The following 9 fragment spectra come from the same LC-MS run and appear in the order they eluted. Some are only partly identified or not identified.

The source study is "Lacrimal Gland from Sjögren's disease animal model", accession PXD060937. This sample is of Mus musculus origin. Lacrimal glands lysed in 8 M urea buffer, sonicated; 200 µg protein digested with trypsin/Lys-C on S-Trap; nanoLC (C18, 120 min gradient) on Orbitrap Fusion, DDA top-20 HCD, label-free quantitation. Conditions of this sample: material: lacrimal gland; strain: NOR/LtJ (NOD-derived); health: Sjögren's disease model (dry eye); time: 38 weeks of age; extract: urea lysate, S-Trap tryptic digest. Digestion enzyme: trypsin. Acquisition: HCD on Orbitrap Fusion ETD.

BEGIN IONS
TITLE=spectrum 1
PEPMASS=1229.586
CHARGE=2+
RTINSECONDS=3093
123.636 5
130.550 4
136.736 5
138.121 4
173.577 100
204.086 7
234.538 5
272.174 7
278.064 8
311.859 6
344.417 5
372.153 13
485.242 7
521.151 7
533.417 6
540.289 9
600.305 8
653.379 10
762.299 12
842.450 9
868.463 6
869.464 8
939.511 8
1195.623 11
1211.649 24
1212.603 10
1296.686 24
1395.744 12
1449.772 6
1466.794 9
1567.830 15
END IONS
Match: C(+45.99)QNEQLQTAVTQQASQIQQHK via the M+1 peak
Certainty: 99%
Protein match: General vesicular transport factor p115 (Uso1, Q9Z1Z0) | Precursor neutral mass: 2457.157 Da (M+1 peak)
Marked peaks:
540.289	y4
653.379	y5
868.463	y7
939.511	y8
1195.623	y10
1296.686	y11
1395.744	y12
1466.794	y13
1567.830	y14
278.064	b2
521.151	b4
762.299	b6
1449.772	y13-NH3
372.153	internal QNE
485.242	internal NEQL
869.464	y7 M+1

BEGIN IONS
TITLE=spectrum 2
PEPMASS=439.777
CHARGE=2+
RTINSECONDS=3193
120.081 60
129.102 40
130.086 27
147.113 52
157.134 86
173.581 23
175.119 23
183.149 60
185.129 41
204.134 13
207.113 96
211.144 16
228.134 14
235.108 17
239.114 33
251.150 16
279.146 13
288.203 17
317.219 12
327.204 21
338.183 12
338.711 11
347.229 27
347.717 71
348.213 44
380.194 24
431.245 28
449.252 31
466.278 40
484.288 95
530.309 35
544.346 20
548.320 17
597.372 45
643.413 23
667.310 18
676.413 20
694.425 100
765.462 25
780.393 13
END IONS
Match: IAPIHTVK
Certainty: 99%
Protein match: Lipase (Lipo1, F6WYC8) | Precursor neutral mass: 877.539 Da | Specificity: one end was not made by the enzyme
Marked peaks:
147.113	y1
347.229	y3
484.288	y4
597.372	y5
694.425	y6
347.717	y6^2
765.462	y7
185.129	b2
129.102	y1-H2O
130.086	y1-NH3
466.278	y4-H2O
676.413	y6-H2O
338.711	y6-H2O^2
157.134	a2
183.149	internal PI-CO
211.144	internal PI
239.114	internal HT
251.150	internal IH
338.183	internal HTV
449.252	internal PIHT
548.320	internal PIHTV

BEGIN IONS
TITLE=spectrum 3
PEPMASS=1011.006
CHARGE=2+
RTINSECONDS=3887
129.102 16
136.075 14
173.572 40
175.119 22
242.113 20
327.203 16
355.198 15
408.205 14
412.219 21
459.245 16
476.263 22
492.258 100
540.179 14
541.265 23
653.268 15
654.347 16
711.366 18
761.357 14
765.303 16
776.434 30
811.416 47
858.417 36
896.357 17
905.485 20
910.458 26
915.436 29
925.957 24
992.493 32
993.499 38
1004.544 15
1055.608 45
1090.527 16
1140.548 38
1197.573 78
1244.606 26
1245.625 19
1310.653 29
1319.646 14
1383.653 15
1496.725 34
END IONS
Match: GLP(+15.99)GALGEIGPQGPPGDP(+15.99)GFR
Certainty: 60%
Could also be: GLP(+15.99)GALGEIGPQGPP(+15.99)GDPGFR (confidence 10%)
These differ only in where the modification sits.
Precursor neutral mass: 2019.997 Da
Marked peaks, assuming the first:
175.119	y1
492.258	y4
761.357	y7
858.417	y8
915.436	y9
1140.548	y11
1197.573	y12
1310.653	y13
1496.725	y15
925.957	y19^2
412.219	b5
711.366	b8
242.113	internal P(+15.99)GA
355.198	internal LP(+15.99)GA
541.265	internal P(+15.99)GALGE

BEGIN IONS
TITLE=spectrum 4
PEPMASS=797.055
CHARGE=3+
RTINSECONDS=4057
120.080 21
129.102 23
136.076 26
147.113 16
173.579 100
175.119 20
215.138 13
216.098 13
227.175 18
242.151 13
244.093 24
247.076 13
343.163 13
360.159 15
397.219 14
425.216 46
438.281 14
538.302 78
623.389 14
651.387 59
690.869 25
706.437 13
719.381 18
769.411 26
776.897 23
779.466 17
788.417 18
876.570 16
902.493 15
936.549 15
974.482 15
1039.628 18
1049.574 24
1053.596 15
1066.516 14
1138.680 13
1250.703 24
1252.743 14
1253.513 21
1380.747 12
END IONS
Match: GSEGLYMVN(+0.98)GPPHFTESTVLPR
Certainty: 80%
Precursor neutral mass: 2388.143 Da
Marked peaks:
175.119	y1
902.493	y8
1049.574	y9
1380.747	y12
690.869	y12^2
719.381	y13^2
776.897	y14^2
120.080	Imm-F
136.076	Imm-Y

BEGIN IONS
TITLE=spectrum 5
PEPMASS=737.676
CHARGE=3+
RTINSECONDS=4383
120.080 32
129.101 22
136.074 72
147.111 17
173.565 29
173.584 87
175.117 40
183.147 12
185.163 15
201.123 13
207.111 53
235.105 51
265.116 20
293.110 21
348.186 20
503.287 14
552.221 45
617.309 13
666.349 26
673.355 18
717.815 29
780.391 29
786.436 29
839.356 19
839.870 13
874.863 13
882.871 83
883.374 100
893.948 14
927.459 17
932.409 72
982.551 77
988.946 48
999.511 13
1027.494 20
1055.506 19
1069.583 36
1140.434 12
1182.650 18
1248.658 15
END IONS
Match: AYLVSNEPMEGAFNYVQTR with a sodium ion in place of a proton (+21.982 Da) (unlocalised)
Certainty: 90%
Protein match: Prolactin-inducible protein homolog (Pip, P02816) | Precursor neutral mass: 2210.006 Da
Marked peaks:
175.117	y1
503.287	y4
666.349	y5
780.391	y6
927.459	y7
1055.506	y9
717.815	y12^2
839.356	y14^2
882.871	y15^2
932.409	y16^2
988.946	y17^2
235.105	b2
348.186	b3
207.111	a2
120.080	Imm-F
136.074	Imm-Y
883.374	y15^2 M+1

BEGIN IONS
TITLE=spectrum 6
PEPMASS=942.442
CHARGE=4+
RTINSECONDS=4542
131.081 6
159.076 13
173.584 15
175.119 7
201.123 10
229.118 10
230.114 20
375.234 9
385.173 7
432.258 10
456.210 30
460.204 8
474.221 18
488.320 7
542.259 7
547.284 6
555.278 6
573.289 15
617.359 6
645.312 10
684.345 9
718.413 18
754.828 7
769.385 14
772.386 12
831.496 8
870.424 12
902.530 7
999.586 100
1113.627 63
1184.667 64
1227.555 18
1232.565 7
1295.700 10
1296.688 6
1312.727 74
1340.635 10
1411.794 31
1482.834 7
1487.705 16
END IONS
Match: SAAATSAVPAPNHQPEVFC(+45.99)NQIFINNEWHDAVSR
Certainty: 90%
Protein match: Aldehyde dehydrogenase, mitochondrial (Aldh2, P47738) | Precursor neutral mass: 3765.739 Da | Specificity: one end was not made by the enzyme
Marked peaks:
175.119	y1
432.258	y4
547.284	y5
684.345	y6
870.424	y7
1227.555	y10
1340.635	y11
1487.705	y12
1232.565	y20^2
159.076	b2
230.114	b3
542.259	b7-H2O
131.081	a2

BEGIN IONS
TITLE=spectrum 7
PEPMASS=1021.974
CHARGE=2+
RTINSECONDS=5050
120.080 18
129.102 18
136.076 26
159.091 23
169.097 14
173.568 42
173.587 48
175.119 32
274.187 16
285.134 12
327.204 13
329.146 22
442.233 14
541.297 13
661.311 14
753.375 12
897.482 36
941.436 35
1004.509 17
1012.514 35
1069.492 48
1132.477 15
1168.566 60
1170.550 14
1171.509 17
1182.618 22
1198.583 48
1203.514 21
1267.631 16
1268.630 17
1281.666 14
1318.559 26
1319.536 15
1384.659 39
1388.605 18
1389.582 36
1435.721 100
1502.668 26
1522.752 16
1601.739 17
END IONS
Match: AC(+45.99)LDASPAVVQGMAYAAAMR via the M+1 peak
Certainty: 90%
Protein match: BC005685 protein (BC005685, Q99J11) | Precursor neutral mass: 2041.933 Da (M+1 peak)
Marked peaks:
175.119	y1
753.375	y7
941.436	y9
1069.492	y10
1168.566	y11
1267.631	y12
1435.721	y14
1522.752	y15
327.204	internal VVQ
136.076	Imm-Y
1268.630	y12 M+1

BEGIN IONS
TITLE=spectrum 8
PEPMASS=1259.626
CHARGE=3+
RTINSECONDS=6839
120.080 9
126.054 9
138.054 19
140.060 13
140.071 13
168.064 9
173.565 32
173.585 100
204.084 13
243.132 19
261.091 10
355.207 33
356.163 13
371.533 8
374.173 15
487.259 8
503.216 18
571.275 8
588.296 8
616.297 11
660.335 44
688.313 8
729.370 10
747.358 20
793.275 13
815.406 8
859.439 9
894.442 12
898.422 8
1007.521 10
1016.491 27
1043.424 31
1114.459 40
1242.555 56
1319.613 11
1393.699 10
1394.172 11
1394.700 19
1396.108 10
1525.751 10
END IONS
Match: EMLELLEMPASELLQDHQYLWAQLFSPGVEMK via the M+1 peak
Certainty: 75%
Could also be: EMLELLEMPASELLQDHQYLWAQ(+0.98)LFSPGVEMK (confidence 10%)
The extra dalton could be deamidation or an isotope peak.
Protein match: Uncharacterized protein KIAA2013 (Kiaa2013, Q91X21) | Precursor neutral mass: 3775.856 Da (M+1 peak)
Marked peaks, assuming the first:
660.335	y6
747.358	y7
894.442	y8
1007.521	y9
1394.172	y24^2
261.091	b2
374.173	b3
503.216	b4
616.297	b5
729.370	y7-H2O
1016.491	y17-NH3^2
356.163	b3-H2O
487.259	internal MLEL
120.080	Imm-F

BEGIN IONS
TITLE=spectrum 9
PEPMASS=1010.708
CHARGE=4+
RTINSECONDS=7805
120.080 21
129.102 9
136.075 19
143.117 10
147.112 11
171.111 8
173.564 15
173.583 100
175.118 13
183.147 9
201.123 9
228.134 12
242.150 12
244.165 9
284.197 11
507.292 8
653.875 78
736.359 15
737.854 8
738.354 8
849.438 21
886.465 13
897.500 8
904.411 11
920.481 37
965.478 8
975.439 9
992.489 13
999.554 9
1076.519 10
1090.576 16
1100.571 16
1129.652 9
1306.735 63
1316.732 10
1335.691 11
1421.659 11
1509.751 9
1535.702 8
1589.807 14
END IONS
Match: GILGYTEDQVVSC(+45.99)DFNSNSHSSTFDAGAGIALNDNFVK via the M+1 peak
Certainty: 55%
Precursor neutral mass: 4038.803 Da (M+1 peak)
Marked peaks:
147.112	y1
507.292	y4
736.359	y6
849.438	y7
920.481	y8
1090.576	y10
171.111	b2
284.197	b3
1076.519	b10
129.102	y1-H2O
143.117	a2
242.150	internal AGI
120.080	Imm-F
136.075	Imm-Y